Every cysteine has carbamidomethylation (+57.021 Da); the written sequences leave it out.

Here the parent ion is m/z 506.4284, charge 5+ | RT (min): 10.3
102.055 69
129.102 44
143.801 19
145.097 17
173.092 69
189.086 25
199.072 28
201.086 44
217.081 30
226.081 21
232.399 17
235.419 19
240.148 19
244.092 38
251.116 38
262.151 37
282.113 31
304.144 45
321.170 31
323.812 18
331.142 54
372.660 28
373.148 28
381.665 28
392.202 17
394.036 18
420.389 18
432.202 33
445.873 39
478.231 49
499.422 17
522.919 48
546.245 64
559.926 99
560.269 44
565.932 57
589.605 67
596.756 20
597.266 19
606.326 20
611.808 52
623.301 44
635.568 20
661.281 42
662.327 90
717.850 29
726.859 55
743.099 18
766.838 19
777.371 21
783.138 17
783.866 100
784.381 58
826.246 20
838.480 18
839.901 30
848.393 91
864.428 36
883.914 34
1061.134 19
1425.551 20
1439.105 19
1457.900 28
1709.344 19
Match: RM[Oxidation]QNDTAENETTEKEEKSESR [99%]
PTMs: oxidation on M2
Precursor error: -1.4 ppm
Share of listed intensity explained: 63%
Backbone bonds with an ion: 14 of 20
From protein: Caldesmon (CALD1, Q05682)
Protein positions: 136-156
Organism: Homo sapiens
Measured neutral mass: 2527.106 Da
Residues the ladder does not order: R1-M2, T12-K14, S18-E19, S20-R21
Peaks accounted for:
102.055 69 E immonium
129.102 44 unassigned
143.801 19 unassigned
145.097 17 internal-TA-CO
173.092 69 internal-TA
189.086 25 internal-DT-CO
199.072 28 internal-DT-H2O
201.086 44 internal-AE
217.081 30 internal-DT
226.081 21 unassigned
232.399 17 unassigned
235.419 19 unassigned
240.148 19 b2-CH4SO+
244.092 38 internal-EN
251.116 38 unassigned
262.151 37 y2+
282.113 31 unassigned
304.144 45 b2+
321.170 31 unassigned
323.812 18 unassigned
331.142 54 b5++
372.660 28 b6-H2O++
373.148 28 b6-NH3++
381.665 28 b6++
392.202 17 unassigned
394.036 18 unassigned
420.389 18 unassigned
432.202 33 b3+
445.873 39 unassigned
478.231 49 y4+
499.422 17 unassigned
522.919 48 y13+++
546.245 64 b4+
559.926 99 unassigned
560.269 44 unassigned
565.932 57 y14+++
589.605 67 y15+++
596.756 20 unassigned
597.266 19 unassigned
606.326 20 y5+
611.808 52 y10++
623.301 44 y16+++
635.568 20 unassigned
661.281 42 b5+
662.327 90 y11++
717.850 29 y12-H2O++
726.859 55 y12++
743.099 18 unassigned
766.838 19 unassigned
777.371 21 unassigned
783.138 17 unassigned
783.866 100 y13++
784.381 58 unassigned
826.246 20 unassigned
838.480 18 unassigned
839.901 30 unassigned
848.393 91 y14++
864.428 36 y7+
883.914 34 y15++
1061.134 19 unassigned
1425.551 20 unassigned
1439.105 19 unassigned
1457.900 28 unassigned
1709.344 19 unassigned

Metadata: The sample was taken from Homo sapiens. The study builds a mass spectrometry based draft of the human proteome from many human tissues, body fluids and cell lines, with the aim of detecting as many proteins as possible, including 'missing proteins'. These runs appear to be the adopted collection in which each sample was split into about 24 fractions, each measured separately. Protein digestion was performed with trypsin. The technique used to fragment the peptides was HCD.